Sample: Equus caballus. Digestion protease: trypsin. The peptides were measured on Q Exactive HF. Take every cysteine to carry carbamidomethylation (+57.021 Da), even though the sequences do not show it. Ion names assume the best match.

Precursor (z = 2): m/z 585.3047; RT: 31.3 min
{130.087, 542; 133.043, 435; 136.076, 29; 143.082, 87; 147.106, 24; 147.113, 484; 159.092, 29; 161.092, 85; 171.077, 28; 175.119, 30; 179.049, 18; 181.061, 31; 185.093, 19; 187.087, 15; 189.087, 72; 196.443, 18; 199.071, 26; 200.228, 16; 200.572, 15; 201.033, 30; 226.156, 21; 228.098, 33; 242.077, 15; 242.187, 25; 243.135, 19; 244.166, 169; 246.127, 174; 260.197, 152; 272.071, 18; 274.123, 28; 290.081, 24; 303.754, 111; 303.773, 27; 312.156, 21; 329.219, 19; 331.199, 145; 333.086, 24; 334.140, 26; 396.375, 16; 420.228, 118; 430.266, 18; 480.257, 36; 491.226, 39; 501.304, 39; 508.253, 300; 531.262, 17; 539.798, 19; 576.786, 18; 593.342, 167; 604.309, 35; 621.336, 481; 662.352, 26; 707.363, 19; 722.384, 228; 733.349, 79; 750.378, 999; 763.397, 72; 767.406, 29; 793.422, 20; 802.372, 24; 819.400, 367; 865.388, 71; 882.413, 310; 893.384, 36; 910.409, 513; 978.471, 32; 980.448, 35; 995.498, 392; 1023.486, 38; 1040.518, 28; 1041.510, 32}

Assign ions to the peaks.
y1-NH3 at 130.087; immonium C(cam) at 133.043; immonium Y at 136.076; y1 at 147.113; internal TS-CO at 161.092; internal TS-H2O at 171.077; internal TS at 189.087; y2-H2O at 242.187; internal LE at 243.135; internal CI-CO at 246.127; y2 at 260.197; internal EC-H2O at 272.071; internal CI at 274.123; internal EC at 290.081; y3 at 420.228; a4 at 480.257; b4-NH3 at 491.226; b4 at 508.253; y4-H2O at 531.262; precursor-NH3²⁺ at 576.786; a5 at 593.342; b5-NH3 at 604.309; b5 at 621.336; y5 at 662.352; a6 at 722.384; b6-NH3 at 733.349; b6 at 750.378; a7 at 882.413; b7-NH3 at 893.384; b7 at 910.409; a8 at 995.498; b8 at 1023.486

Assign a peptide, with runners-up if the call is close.
RTSYLECIK
Chance of being right: 0.99